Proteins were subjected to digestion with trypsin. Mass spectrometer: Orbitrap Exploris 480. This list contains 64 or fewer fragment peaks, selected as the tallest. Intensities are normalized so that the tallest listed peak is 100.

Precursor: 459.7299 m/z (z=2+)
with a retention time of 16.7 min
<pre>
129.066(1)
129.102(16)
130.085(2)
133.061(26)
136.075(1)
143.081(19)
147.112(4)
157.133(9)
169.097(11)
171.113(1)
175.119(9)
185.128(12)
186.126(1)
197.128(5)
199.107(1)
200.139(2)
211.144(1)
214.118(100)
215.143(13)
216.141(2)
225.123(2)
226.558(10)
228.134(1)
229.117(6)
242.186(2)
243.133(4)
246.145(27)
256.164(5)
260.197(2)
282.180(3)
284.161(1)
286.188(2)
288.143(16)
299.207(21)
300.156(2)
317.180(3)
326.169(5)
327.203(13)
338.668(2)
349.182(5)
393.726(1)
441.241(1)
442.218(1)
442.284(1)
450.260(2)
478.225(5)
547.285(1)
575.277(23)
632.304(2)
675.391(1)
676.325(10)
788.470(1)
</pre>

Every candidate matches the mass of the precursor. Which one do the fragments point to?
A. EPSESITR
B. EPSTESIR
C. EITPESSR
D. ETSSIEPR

The answer is C.

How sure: near certain, 99%
Interpreted peaks: 175.12 y1 | 349.18 y3 | 478.23 y4 | 575.28 y5 | 288.14 y5²⁺ | 676.33 y6 | 338.67 y6²⁺ | 243.13 b2 | 225.12 b2-H2O | 326.17 b3-H2O